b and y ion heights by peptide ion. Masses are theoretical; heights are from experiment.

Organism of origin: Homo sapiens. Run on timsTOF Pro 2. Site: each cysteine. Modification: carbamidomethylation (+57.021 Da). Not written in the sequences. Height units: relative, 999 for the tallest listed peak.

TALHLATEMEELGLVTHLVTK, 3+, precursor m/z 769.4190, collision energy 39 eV
460.31 567 y4
613.79 584 b11++
698.42 813 y6
708.40 999 b7
797.49 491 y7
837.45 432 b8
967.59 449 y9
968.49 500 b9
1030.05 237 b19++
1226.57 356 b11
1339.66 508 b12
1396.68 796 b13
1598.85 390 y14

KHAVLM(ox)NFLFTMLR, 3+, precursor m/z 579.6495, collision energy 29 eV
479.25 999 b8++
520.29 631 y4
549.35 315 b5
651.34 436 y10++
667.36 811 y5
696.39 263 b6
780.44 563 y6
810.43 503 b7
927.51 488 y7
957.50 188 b8
1041.56 278 y8
1188.59 285 y9

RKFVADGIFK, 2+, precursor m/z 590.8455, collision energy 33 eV
294.18 448 y2
432.27 495 b3
464.29 598 y4
531.34 435 b4
579.31 373 y5
602.38 238 b5
650.35 266 y6
717.40 573 b6
774.43 733 b7
887.51 999 b8
896.49 34 y8
1024.58 222 y9
1034.58 545 b9

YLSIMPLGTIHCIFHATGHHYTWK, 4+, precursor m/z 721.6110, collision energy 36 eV
277.15 799 b2
597.30 289 y4
749.37 758 y12++
750.39 455 b13++
829.39 765 y13++
871.42 785 y6
897.92 689 y14++
954.46 730 y15++
1004.98 737 y16++
1029.49 386 y8
1033.49 785 y17++
1075.54 999 b19++
1090.04 648 y18++
1100.53 441 y9
1138.56 351 y19++
1204.08 179 y20++
1384.65 138 y11
1646.84 158 b14
1657.77 83 y13

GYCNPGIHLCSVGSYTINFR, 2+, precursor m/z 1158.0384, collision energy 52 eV
495.17 749 b4
649.24 999 b6
762.32 684 b7
813.43 630 y6
899.38 217 b8
957.48 652 y8
1358.60 445 b12

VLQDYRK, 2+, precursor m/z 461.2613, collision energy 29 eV
303.21 470 y2
456.25 584 b4
466.28 999 y3
581.30 699 y4
619.31 546 b5
709.36 622 y5
822.45 551 y6

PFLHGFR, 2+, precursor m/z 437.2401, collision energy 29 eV
245.13 522 b2
322.19 397 y2
358.21 322 b3
379.21 940 y3
516.27 410 y4
629.35 790 y5
699.36 639 b6
776.42 999 y6

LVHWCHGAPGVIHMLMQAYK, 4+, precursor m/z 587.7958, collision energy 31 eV
310.18 710 y2
350.22 533 b3
417.20 725 b6++
481.23 503 b8++
511.25 814 y8++
607.80 621 b11++
640.31 333 y5
694.36 836 y12++
696.33 437 b5
753.40 370 y6
758.39 481 y14++
833.39 777 b6
884.44 999 y7
890.41 511 b7
961.45 851 b8
1021.50 481 y8
1214.59 148 b11

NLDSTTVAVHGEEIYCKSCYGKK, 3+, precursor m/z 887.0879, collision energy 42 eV
228.13 306 b2
343.16 423 b3
515.74 550 y8++
597.28 347 y9++
653.82 719 y10++
718.34 331 y11++
731.36 449 b7
811.37 999 y13++
870.45 347 y7
879.90 392 y14++
929.43 235 y15++
964.95 392 y16++
1014.49 194 y17++
1030.48 418 y8
1065.01 525 y18++
1115.54 500 y19++
1159.05 428 y20++
1216.56 770 y21++
1257.08 423 b22++
1306.63 138 y10
1621.73 316 y13

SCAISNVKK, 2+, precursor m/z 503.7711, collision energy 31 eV
248.07 313 b2
275.21 239 y2
319.11 245 b3
374.28 233 y3
432.19 194 b4
488.32 355 y4
575.35 999 y5
633.27 194 b6
688.44 361 y6
732.33 212 b7
759.47 892 y7
919.50 98 y8

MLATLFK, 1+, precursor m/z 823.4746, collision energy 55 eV
245.13 656 b2
294.18 572 y2
316.17 500 b3
407.27 349 y3
417.22 445 b4
508.31 999 y4
530.30 470 b5
579.35 337 y5
692.43 439 y6

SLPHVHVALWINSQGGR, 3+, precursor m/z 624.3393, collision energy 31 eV
309.65 304 y6++
385.72 627 b7++
417.22 377 y4
421.24 509 b8++
435.24 475 b4
459.23 176 y8++
477.78 500 b9++
504.25 309 y5
534.30 132 b5
570.82 534 b10++
618.30 543 y6
627.36 113 b11++
669.36 279 y12++
671.36 407 b6
684.38 441 b12++
731.38 999 y7
770.43 122 b7
835.95 382 y15++
841.47 475 b8
917.46 602 y8
954.55 455 b9
1030.54 323 y9
1140.63 274 b10
1200.65 304 y11
1337.71 348 y12
1367.76 475 b12

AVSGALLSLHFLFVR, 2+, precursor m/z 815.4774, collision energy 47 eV
386.20 751 b5
499.29 999 b6
534.34 304 y4
612.37 360 b7
681.41 714 y5
699.40 335 b8
818.47 410 y6
931.55 496 y7
949.55 416 b10
1018.58 168 y8
1096.61 856 b11
1131.67 130 y9
1209.70 391 b12
1244.75 416 y10
1315.79 354 y11
1356.77 385 b13
1372.81 620 y12
1459.84 422 y13